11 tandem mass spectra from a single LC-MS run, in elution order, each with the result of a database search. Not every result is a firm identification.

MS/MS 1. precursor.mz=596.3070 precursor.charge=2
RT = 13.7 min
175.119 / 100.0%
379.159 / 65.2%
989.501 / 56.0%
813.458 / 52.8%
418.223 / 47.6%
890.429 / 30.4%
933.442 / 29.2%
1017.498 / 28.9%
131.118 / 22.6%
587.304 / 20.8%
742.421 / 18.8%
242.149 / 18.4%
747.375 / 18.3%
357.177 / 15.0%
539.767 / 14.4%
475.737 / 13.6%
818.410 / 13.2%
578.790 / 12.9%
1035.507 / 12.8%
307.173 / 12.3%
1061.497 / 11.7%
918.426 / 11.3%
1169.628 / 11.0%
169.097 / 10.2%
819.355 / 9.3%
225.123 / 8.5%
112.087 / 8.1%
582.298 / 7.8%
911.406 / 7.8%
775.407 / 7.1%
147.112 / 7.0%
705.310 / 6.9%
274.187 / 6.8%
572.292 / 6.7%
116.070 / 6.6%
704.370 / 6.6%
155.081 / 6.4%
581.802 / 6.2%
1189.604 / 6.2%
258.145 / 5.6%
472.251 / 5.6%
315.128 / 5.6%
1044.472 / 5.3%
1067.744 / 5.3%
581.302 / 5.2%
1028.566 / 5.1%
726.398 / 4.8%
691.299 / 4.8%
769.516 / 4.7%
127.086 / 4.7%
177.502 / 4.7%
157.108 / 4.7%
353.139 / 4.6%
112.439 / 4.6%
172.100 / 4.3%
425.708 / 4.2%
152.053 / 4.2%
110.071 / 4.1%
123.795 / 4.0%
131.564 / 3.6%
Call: LQDAPSGQVVR with a sodium ion in place of a proton (+21.982 Da); the site is not settled (prob. 0.90)
Peak assignments: imm R-NH3 112.087; y(1)-H2O 157.108; int. AP 169.097; y(1) 175.119; b(2)-NH3 225.123; b(2) 242.149; y(2) 274.187; b(3) 379.159; y(9)++ 475.737; y(10)++ 539.767; precursor-H2O++ 587.304; b(7) 691.299; y(7) 742.421; y(8) 813.458; b(8) 819.355; a(9) 890.429; b(9) 918.426; y(9)-NH3 933.442; a(10) 989.501; b(10) 1017.498; y(10)-NH3 1061.497

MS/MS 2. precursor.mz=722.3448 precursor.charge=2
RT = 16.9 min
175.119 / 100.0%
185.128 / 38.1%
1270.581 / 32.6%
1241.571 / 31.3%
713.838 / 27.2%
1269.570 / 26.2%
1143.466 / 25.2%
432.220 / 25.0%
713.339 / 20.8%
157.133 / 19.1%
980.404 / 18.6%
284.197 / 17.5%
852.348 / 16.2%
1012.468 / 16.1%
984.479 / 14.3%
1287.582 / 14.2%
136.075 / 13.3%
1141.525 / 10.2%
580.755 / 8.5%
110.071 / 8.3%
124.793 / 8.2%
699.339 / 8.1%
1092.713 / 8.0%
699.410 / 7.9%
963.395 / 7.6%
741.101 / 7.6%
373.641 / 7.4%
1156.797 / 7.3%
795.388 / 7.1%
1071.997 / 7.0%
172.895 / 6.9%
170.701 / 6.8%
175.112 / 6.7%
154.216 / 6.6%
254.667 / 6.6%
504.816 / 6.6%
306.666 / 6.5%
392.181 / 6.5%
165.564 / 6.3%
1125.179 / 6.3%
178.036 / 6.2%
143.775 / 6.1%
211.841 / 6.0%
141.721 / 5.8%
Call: no reliable match

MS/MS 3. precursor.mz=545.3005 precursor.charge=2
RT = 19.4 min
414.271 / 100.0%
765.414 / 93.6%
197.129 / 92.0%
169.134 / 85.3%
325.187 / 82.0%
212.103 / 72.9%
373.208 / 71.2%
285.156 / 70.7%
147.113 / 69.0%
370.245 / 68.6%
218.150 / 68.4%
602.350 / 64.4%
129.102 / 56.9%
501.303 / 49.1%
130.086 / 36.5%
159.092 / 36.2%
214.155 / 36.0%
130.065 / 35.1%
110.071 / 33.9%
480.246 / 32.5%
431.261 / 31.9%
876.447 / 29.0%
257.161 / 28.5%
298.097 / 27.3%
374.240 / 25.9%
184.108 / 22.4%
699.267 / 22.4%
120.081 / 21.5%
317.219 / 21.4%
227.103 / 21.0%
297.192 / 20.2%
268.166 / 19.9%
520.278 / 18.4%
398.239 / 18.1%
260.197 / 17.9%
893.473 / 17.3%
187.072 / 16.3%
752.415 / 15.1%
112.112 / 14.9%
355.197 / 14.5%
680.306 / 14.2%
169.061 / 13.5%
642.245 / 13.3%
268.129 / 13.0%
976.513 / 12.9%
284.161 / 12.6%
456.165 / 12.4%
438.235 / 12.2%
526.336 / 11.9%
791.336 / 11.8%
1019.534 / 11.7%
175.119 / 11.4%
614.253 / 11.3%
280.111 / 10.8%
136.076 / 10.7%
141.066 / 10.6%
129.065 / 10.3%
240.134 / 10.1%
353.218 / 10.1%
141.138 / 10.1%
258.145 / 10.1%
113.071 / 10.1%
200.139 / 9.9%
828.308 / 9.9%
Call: [Delta:H(2)C(2)]-LGQYTSPVAK (prob. 0.80)
Peak assignments: a(1) 112.112; y(1)-H2O 129.102; y(1)-NH3 130.086; imm Y 136.076; y(1) 147.113; a(2) 169.134; b(2) 197.129; y(2)-H2O 200.139; y(2) 218.150; int. PVA 268.166; int. SPV 284.161; a(3) 297.192; y(3) 317.219; b(3) 325.187; int. SPVA 355.197; y(4) 414.271; y(8)-H2O++ 438.235; y(5) 501.303; y(6) 602.350; y(7) 765.414; y(8)-NH3 876.447; y(8) 893.473

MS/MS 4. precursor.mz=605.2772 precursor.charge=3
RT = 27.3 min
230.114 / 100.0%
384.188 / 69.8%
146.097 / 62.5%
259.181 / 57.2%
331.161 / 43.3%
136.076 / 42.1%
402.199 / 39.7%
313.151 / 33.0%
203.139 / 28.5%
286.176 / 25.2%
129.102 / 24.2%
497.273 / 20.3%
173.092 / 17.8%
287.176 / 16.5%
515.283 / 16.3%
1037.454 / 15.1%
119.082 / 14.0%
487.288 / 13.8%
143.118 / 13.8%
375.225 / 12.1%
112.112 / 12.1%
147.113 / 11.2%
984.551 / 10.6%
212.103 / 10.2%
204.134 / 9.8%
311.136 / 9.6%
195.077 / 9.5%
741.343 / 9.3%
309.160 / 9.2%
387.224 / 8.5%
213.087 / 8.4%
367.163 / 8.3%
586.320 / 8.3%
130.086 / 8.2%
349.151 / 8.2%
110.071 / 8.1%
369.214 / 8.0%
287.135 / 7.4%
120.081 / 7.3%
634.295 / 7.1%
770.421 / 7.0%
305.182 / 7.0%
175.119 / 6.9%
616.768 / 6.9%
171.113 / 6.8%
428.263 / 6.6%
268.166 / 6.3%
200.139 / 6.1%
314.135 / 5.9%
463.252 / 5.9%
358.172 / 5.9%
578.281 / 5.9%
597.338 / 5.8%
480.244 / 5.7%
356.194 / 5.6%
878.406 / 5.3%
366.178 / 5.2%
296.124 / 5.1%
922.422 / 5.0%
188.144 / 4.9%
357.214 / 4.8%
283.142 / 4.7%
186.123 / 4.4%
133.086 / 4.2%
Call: no peptide assigned

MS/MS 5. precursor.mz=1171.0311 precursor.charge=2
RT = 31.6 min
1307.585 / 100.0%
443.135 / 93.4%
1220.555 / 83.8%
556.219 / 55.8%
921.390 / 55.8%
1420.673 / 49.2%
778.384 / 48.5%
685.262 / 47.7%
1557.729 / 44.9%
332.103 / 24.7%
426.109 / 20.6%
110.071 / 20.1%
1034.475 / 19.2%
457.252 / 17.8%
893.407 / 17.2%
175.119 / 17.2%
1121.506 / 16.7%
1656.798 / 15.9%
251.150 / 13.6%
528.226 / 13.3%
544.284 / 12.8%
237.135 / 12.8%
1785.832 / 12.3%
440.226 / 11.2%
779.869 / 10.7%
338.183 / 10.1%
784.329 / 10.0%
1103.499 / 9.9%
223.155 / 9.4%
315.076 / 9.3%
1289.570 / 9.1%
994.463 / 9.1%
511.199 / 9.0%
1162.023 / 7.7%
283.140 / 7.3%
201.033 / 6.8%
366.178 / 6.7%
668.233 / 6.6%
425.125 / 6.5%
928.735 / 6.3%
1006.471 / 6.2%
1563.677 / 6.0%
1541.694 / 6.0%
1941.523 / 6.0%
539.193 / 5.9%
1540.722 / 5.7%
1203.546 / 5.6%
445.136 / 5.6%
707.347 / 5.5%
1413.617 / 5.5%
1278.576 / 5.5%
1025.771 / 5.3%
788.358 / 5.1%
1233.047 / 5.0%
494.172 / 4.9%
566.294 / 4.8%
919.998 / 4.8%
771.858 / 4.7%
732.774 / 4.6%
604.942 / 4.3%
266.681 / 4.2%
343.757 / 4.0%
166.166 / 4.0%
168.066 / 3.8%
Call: C[Pyro-carbamidomethyl]GNQLEVHLSPETDAYSPGQR (prob. 0.75)
Peak assignments: imm H 110.071; y(1) 175.119; b(2) 201.033; int. HL-CO 223.155; int. VH 237.135; int. HL 251.150; int. PGQ 283.140; b(3) 315.076; int. HLS 338.183; int. EVH 366.178; b(4)-H2O 425.125; b(4)-NH3 426.109; y(4)-NH3 440.226; b(4) 443.135; y(4) 457.252; a(5) 528.226; b(5)-NH3 539.193; y(5) 544.284; b(5) 556.219; b(6)-NH3 668.233; b(6) 685.262; y(6) 707.347; y(7) 778.384; b(7) 784.329; y(8) 893.407; b(8) 921.390; y(9) 994.463; b(9) 1034.475; b(10)-H2O 1103.499; b(10) 1121.506; precursor-H2O++ 1162.023; y(11) 1220.555; y(12)-H2O 1289.570; y(12) 1307.585; y(13) 1420.673; y(14) 1557.729; b(14) 1563.677; y(15) 1656.798; y(16) 1785.832

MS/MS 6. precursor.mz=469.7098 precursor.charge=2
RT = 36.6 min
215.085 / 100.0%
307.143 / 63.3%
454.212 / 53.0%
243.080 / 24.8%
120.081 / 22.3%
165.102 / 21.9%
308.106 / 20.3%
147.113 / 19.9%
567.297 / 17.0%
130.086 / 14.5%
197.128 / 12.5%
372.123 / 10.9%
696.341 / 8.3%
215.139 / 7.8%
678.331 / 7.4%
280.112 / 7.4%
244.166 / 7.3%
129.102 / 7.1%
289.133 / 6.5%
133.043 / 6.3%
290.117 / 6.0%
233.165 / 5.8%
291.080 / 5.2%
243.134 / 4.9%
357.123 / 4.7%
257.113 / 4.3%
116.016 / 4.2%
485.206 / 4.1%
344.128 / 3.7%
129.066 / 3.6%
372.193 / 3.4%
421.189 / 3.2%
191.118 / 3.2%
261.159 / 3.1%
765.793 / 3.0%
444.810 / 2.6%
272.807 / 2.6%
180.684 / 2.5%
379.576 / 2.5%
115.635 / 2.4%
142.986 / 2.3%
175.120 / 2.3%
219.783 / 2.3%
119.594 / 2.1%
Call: C[Pyro-carbamidomethyl]VEIFC[Carbamidomethyl]K (prob. 0.75)
Peak assignments: a(1) 116.016; imm F 120.081; y(1)-H2O 129.102; y(1)-NH3 130.086; imm C(cam) 133.043; y(1) 147.113; a(2) 215.085; int. EI-CO 215.139; int. IF-CO 233.165; b(2) 243.080; int. EI 243.134; int. IF 261.159; int. FC[Carbamidomethyl]-CO 280.112; y(2)-H2O 289.133; y(2)-NH3 290.117; y(2) 307.143; int. FC[Carbamidomethyl] 308.106; a(3) 344.128; b(3) 372.123; int. IFC[Carbamidomethyl] 421.189; y(3) 454.212; b(4) 485.206; y(4) 567.297; y(5)-H2O 678.331; y(5) 696.341

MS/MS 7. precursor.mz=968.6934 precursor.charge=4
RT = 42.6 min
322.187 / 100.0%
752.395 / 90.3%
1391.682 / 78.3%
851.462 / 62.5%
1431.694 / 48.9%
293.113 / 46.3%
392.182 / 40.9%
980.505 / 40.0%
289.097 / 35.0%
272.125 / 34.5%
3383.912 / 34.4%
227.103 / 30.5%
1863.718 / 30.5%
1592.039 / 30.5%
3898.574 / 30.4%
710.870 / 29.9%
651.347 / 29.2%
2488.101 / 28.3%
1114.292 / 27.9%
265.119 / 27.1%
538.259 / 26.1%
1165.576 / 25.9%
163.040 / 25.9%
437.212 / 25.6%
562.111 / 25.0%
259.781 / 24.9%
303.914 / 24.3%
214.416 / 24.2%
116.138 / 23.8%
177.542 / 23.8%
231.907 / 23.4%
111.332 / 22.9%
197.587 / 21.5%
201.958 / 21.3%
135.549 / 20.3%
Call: DGVGDAC[Carbamidomethyl]QGDFDADKVVDKIDVC[Carbamidomethyl]PENAEVTLTDFR with an M+1 precursor (prob. 0.90)
Calculated mass: 3869.7360 Da
Bonds covered: 10 of 34
Residues the ladder does not order: D1-V3, G4-C23, P24-E25, N26-A27, F34-R35
Peak assignments: int. PE 227.103; b(3) 272.125; int. C[Carbamidomethyl]Q 289.097; y(2) 322.187; y(3) 437.212; y(4) 538.259; y(5) 651.347; y(6) 752.395; y(7) 851.462; y(8) 980.505; y(10) 1165.576; y(12) 1391.682

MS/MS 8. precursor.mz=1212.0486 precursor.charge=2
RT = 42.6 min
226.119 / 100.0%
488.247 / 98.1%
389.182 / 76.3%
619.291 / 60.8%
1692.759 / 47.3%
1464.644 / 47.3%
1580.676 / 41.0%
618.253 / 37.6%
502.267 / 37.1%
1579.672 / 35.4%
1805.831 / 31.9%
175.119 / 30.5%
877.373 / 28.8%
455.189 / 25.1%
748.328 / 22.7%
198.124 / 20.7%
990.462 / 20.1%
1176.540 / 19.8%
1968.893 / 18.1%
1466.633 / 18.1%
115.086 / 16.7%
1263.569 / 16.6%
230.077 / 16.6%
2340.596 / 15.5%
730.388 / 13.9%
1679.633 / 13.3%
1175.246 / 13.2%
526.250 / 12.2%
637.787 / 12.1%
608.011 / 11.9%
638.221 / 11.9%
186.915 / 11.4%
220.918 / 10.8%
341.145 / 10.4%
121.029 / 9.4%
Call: [Carbamidomethyl]-GDPQYLLDSNSWIEEMPSER (prob. 0.50); or GD[Carbamidomethyl]PQYLLDSNSWIEEMPSER (prob. 0.25)
Positional isomers that this scan does not fully resolve.
Peak assignments for the leading candidate: y(1) 175.119; int. PQ-CO 198.124; int. PQ 226.119; b(2) 230.077; int. DPQ 341.145; int. PQY 389.182; b(4) 455.189; y(4) 488.247; int. PQYL 502.267; b(5) 618.253; y(5) 619.291; y(6) 748.328; y(7) 877.373; y(8) 990.462; y(9) 1176.540; y(10) 1263.569; y(12) 1464.644; y(13) 1579.672; y(13) M+1 1580.676; y(14) 1692.759; y(15) 1805.831; y(16) 1968.893

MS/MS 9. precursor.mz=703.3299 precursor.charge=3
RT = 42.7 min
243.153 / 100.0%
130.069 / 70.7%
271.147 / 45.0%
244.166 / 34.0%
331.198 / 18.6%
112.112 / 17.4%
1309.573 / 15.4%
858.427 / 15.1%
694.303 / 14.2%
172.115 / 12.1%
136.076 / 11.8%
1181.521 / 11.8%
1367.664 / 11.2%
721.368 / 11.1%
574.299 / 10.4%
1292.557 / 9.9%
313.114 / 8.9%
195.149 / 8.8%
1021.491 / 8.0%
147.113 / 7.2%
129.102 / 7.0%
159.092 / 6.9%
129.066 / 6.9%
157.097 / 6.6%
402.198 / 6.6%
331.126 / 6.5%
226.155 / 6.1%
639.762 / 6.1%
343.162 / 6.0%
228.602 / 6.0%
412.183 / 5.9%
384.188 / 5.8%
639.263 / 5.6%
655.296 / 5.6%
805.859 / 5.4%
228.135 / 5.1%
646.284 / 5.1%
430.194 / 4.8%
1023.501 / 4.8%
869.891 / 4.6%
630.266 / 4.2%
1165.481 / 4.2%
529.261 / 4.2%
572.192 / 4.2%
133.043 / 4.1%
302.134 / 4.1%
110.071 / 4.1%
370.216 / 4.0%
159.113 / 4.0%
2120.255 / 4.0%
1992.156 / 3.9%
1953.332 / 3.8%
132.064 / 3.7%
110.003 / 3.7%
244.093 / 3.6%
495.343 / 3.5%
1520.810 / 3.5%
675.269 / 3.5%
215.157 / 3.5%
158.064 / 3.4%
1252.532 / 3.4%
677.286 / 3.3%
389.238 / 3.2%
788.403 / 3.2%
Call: [Delta:H(2)C(2)]-IMVGADSVQC[Carbamidomethyl]YHFGWSPK (prob. 0.85)
Calculated mass: 2106.9656 Da
Mass error: +1.1 ppm
Bonds covered: 12 of 17
Residues the ladder does not order: I1-M2, G4-A5, D6-V8, G14-W15
Peak assignments: imm H 110.071; a(1) 112.112; int. GA 129.066; y(1)-H2O 129.102; imm C(cam) 133.043; imm Y 136.076; y(1) 147.113; y(3)-H2O++ 157.097; imm W 159.092; y(2)-H2O 226.155; int. VQ 228.135; a(2) 243.153; int. GAD 244.093; y(2) 244.166; b(2) 271.147; int. DSV 302.134; int. GADS 331.126; y(3) 331.198; int. VGAD 343.162; b(3) 370.216; int. DSVQ 430.194; y(5) 574.299; y(10)-H2O++ 646.284; y(10)++ 655.296; y(6) 721.368; y(13)++ 805.859; y(7) 858.427; y(15)++ 869.891; y(8) 1021.491; y(9) 1181.521; y(10)-NH3 1292.557; y(10) 1309.573

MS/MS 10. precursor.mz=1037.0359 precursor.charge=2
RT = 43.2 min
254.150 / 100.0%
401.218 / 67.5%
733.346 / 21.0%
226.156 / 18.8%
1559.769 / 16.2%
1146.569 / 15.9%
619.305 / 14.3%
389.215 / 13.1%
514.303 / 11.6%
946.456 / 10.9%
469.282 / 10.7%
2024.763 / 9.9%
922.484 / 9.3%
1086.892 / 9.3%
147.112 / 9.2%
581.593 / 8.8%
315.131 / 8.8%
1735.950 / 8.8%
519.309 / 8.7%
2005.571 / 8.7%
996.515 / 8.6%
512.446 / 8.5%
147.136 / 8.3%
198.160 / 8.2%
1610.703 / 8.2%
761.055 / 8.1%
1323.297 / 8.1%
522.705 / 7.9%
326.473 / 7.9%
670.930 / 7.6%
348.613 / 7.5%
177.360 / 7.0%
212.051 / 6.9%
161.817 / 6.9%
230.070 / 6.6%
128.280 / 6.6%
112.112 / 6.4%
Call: [Delta:H(2)C(2)]-INFLGQEVSLNVNTENQK (prob. 0.85)
Calculated mass: 2072.0538 Da
Mass error: +1.6 ppm
Bonds covered: 9 of 17
Residues the ladder does not order: I1-N2, G5-V8, S9-L10, N11-V12, T14-E15, N16-Q17
Peak assignments: a(1) 112.112; y(1) 147.112; a(2) 226.156; b(2) 254.150; int. GQE 315.131; y(3) 389.215; b(3) 401.218; b(4) 514.303; y(5) 619.305; y(6) 733.346; y(8) 946.456; b(9)-H2O 996.515; y(10) 1146.569; y(14) 1559.769

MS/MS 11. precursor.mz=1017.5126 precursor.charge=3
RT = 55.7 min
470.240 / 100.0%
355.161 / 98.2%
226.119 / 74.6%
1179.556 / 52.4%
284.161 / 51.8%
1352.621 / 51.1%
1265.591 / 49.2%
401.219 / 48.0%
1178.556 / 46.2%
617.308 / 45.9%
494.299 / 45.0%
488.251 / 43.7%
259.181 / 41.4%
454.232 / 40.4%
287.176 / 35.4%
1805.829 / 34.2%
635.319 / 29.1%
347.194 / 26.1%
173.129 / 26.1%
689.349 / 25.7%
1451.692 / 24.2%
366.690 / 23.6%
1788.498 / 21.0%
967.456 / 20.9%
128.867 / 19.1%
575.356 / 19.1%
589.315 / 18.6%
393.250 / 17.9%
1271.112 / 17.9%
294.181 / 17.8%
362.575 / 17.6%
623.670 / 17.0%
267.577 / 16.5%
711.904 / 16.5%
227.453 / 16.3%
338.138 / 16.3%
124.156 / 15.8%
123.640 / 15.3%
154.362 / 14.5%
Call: [Delta:H(2)C(2)]-LFNSFPITVTVPQEVSSPNFMENVAEK (prob. 0.40)
Peak assignments: int. PQ 226.119; a(2) 259.181; b(2) 287.176; y(3) 347.194; int. PQE 355.161; b(3) 401.219; int. VPQE 454.232; b(4)-H2O 470.240; b(4) 488.251; b(5)-H2O 617.308; b(5) 635.319; y(6) 689.349; y(8) 967.456; y(10) 1178.556; y(10) M+1 1179.556; y(11) 1265.591; y(12) 1352.621; y(13) 1451.692; y(16) 1805.829

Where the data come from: Digestion: trypsin. MS instrument: Q Exactive.